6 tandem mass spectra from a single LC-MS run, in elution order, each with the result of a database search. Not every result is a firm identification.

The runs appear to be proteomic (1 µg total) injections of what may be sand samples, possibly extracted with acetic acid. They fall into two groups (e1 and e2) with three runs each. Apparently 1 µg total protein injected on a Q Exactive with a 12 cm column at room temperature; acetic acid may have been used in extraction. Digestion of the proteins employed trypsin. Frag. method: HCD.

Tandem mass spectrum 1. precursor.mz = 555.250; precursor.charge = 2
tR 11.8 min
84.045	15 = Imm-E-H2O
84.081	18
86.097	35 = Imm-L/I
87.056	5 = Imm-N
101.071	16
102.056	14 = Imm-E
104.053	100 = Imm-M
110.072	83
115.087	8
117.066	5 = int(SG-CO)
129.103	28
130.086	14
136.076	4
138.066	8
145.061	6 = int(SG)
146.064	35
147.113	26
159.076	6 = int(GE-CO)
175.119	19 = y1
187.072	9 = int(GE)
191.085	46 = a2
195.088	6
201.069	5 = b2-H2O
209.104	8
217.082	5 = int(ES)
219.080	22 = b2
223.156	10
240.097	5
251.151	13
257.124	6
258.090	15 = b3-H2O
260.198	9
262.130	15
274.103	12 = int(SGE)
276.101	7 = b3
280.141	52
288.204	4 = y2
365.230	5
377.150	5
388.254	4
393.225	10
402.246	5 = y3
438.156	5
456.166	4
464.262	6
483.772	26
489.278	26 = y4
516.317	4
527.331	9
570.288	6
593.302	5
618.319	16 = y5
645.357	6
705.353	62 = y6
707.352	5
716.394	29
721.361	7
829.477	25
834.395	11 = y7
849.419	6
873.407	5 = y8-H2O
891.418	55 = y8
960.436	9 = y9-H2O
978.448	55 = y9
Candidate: MSGESESNLR, probability 99%
Mods: none
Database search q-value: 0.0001
Further peaks fit a co-eluting peptide: AAHLAEQQLK (2+), giving 147.113 -> y1, 260.198 -> y2, 280.141 -> b3, 388.254 -> y3, 393.225 -> b4, 464.262 -> b5, 516.317 -> y4, 593.302 -> b6, 645.357 -> y5, 716.394 -> y6, 721.361 -> b7, 829.477 -> y7, 849.419 -> b8

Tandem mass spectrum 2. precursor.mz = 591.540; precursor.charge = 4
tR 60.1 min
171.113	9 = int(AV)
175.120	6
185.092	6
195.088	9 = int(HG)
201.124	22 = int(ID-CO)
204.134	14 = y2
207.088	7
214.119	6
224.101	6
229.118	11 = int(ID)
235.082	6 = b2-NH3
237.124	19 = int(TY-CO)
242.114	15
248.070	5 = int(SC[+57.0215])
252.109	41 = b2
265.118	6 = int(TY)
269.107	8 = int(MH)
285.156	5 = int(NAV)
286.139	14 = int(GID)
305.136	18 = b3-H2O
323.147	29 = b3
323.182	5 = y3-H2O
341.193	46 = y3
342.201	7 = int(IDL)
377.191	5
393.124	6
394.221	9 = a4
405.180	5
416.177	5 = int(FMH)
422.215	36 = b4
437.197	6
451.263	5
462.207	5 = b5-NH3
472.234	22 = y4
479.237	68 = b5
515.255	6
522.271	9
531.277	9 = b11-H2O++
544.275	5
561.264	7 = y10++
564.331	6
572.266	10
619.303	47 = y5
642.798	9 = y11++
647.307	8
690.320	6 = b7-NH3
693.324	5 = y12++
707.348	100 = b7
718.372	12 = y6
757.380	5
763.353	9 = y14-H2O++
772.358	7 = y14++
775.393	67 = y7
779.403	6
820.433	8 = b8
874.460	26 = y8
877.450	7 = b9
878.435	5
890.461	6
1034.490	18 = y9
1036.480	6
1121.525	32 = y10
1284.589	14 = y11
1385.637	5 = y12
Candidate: HNAVGIDLGTTYSC[+57.0215]VGVFMHGK, probability 99%
Mods: carbamidomethylation on C14
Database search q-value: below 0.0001

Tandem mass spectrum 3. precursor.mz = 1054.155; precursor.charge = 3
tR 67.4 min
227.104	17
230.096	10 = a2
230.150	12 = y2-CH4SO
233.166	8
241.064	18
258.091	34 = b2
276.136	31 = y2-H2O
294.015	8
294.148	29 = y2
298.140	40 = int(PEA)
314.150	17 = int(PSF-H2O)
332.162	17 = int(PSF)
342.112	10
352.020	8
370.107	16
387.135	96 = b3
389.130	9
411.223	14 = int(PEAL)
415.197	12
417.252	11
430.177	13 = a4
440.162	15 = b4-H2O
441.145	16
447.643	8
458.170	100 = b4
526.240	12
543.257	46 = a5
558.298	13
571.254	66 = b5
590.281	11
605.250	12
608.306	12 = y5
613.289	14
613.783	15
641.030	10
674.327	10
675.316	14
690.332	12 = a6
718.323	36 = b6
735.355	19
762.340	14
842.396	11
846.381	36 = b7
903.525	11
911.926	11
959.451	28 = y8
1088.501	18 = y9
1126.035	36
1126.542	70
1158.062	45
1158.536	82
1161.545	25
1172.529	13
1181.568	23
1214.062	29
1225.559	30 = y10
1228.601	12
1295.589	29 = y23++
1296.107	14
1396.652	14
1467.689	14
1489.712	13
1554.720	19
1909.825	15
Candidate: C[+57.0215]PEALFQPSFLGMESAGIHETSYNSIM[+15.9949]K, probability 90%
Mods: carbamidomethylation on C1 and oxidation on M27
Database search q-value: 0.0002

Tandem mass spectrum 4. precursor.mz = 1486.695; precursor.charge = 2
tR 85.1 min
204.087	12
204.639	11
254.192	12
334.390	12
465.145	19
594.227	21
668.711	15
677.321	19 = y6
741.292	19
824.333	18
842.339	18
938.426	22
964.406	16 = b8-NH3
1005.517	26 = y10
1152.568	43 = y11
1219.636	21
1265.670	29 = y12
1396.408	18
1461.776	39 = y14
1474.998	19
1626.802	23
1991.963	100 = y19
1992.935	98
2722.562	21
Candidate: EQLNEFGYPGDTC[+57.0215]PVIFGSALC[+57.0215]ALEGK, probability 60%

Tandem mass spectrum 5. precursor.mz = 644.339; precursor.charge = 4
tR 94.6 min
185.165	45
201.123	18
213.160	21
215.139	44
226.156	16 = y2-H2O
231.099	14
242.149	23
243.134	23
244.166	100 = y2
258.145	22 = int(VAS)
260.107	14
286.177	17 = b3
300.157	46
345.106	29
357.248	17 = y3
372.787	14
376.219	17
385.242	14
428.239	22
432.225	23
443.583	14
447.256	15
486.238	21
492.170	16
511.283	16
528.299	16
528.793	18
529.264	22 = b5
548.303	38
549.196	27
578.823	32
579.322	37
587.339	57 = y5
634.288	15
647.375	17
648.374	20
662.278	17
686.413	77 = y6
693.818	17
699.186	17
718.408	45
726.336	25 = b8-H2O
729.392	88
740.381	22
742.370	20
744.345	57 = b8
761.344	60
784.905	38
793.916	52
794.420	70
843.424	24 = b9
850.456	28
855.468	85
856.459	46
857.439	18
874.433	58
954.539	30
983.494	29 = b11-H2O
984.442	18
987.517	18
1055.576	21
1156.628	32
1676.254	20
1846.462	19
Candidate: TALQDASGVASLLATTEC[+57.0215]VVTEIPK, probability 90%
Mods: carbamidomethylation on C18
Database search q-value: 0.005

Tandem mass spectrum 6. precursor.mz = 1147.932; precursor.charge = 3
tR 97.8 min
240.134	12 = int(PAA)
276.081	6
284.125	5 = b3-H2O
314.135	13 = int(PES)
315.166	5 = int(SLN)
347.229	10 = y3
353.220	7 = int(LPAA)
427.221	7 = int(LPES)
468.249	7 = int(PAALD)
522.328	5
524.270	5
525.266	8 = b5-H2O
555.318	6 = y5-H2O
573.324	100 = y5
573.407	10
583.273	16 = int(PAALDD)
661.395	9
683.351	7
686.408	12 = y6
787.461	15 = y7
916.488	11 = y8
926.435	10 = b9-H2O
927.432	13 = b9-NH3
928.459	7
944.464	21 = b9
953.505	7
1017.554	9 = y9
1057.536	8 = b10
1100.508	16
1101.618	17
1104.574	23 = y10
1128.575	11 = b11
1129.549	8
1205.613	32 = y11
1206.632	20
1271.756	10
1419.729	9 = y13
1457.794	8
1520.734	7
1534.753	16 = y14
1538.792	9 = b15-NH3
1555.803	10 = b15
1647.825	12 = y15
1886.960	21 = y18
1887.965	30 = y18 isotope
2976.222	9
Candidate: EATQLMNGVLASLNLPAALDDVTSTETLPESLK, probability 90%
Mods: none
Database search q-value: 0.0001